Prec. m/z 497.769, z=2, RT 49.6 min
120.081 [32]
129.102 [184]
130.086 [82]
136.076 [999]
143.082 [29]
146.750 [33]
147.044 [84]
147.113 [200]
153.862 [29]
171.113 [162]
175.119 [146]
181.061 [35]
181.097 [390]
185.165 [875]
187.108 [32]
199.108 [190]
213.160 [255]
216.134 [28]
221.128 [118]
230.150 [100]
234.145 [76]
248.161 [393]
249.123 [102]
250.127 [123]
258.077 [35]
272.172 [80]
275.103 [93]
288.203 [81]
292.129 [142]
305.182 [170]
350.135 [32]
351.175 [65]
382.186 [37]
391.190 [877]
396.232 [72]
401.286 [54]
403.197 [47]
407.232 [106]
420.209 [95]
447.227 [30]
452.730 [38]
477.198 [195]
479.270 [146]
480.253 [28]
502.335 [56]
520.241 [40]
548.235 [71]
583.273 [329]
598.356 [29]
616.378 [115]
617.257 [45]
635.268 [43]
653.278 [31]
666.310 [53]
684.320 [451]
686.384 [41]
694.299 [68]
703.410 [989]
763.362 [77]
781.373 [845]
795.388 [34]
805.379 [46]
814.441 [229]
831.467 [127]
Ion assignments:
m/z 136.076: Imm-Y
m/z 175.119: y1
m/z 275.103: b2-NH3
m/z 288.203: y2
m/z 292.129: b2
m/z 401.286: y3
m/z 407.232: y7-H2O++
m/z 502.335: y4
m/z 616.378: y5
m/z 686.384: y6-NH3
m/z 703.410: y6
m/z 814.441: y7-NH3
m/z 831.467: y7
Putative peptide: YQSNTILR
Estimated confidence: confident, 99%
Modified residues: none
Monoisotopic mass: 993.5243 Da
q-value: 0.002
Protein: Glutathione S-transferase P (GSTP1, P09211)
Protein positions: 64-71
Taxon: Homo sapiens
Observed mass: 993.523 Da
Another precursor seems to contribute: VLPTYDASK, charge 2, m/z 497.27; its peaks: y1 147.113, b2 213.160, y2 234.145, y3 305.182, y4 420.209, y5 583.273, y6 684.320, y7 781.373

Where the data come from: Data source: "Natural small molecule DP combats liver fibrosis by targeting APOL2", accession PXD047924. Organism(s): Homo sapiens. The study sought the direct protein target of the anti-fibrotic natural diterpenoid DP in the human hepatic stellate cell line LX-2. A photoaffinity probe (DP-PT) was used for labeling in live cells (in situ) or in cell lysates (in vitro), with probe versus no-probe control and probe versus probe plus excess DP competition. Recorded for this sample: strain: LX-2; material: hepatic stellate cell lysate (in vitro labeling); comparison: 20 µM DP-PT probe versus 20 µM DP-PT probe plus 100 µM DP. Digest: trypsin. Instrument used: Q Exactive. Fragmentation used: HCD.